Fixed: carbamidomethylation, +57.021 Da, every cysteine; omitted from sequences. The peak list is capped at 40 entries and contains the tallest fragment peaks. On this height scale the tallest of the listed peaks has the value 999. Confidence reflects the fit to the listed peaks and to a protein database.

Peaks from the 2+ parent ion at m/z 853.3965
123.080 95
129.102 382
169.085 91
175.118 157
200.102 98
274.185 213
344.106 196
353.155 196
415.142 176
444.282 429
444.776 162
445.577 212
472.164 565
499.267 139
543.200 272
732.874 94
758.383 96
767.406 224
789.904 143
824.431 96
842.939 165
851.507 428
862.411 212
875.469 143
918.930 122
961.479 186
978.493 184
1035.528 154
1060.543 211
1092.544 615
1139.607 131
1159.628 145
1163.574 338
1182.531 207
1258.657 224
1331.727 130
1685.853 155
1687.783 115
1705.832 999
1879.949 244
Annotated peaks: y1 175.12, int. AGA 200.10, b3 344.11, b4 415.14, b5 472.16, b6 543.20, y9 767.41, y10 824.43, y12-NH3 961.48, y12 978.49, y13 1035.53, y14 1092.54, y15 1163.57
First choice: (ac)-ADDAGAAGGPGGPGGPGLGGR, 0.99
PTMs: acetylation on the N-terminus | Chemical formula: C69H108N24O27 | Calculated mass: 1704.7816 Da | Intensity explained: 36% | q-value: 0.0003 | Protein: Small ribosomal subunit protein uS5 (Rps2, P25444) | Order not shown by the fragments: A1-D3, P10-G11, P13-G20

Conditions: The study covers Homo sapiens and Mus musculus. Peptides were generated by digestion with trypsin. These are deconvoluted peaks, so an ion of higher charge, the precursor included, can appear at its 1+ m/z.